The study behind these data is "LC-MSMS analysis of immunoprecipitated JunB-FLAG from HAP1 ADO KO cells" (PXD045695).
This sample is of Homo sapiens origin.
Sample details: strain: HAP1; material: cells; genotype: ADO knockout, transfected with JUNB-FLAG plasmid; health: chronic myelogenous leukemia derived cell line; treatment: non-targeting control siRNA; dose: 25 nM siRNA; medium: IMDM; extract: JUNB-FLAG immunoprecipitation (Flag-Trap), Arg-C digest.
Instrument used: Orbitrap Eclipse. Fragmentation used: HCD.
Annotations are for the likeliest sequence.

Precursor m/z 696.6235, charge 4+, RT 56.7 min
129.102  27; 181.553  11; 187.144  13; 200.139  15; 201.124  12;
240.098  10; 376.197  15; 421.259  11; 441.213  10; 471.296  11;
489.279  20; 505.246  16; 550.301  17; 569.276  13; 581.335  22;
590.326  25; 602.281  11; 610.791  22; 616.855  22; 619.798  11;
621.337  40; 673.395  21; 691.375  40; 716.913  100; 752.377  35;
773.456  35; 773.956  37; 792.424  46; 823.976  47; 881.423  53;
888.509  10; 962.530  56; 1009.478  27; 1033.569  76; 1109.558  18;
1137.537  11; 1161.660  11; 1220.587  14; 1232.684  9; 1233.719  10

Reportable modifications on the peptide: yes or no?
No modification to report.

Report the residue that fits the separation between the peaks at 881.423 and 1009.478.
The match is glutamine (Q): gap 128.055, residue mass 128.059.

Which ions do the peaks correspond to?
y(3) +NSR at 376.197, y(4) +L at 489.279, y(5) +T at 590.326, y(6) +T at 691.375, y(7) +T at 792.424, y(9) +GI at 962.530, y(10) +A at 1033.569, y(11) +K at 1161.660, y(11)(2+) at 581.335, y(12)(2+) +A at 616.855, y(13)(2+) +I at 673.395, y(14)(2+) +S at 716.913, y(15)(2+) +I at 773.456, y(16)(2+) +T at 823.976, b(4) at 421.259, b(5) +E at 550.301, b(6) +A at 621.337, b(7) +M at 752.377, b(8) +E at 881.423, b(8)(2+) at 441.213, b(9) +Q at 1009.478, b(9)(2+) at 505.246, b(10) +Q at 1137.537, b(10)(2+) at 569.276, b(11)(2+) +T at 619.798, b(11)-H2O at 1220.587, b(11)-H2O(2+) at 610.791, internal-AK at 200.139, internal-IS at 201.124, y(15)(2+)+i at 773.956

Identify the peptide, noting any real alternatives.
VAIHEAMEQQTISIAKAGITTTLNSR
Assignment confidence: 0.99

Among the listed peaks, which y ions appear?
y3, y4, y5, y6, y7, y9, y10, y11, y12, y13, y14, y15 and y16.

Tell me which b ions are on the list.
b4, b5, b6, b7, b8, b9, b10 and b11.

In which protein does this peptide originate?
DNA replication licensing factor MCM5 (MCM5, P33992), residues 456 to 481.

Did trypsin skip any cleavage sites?
Number missed: 1, directly after K16.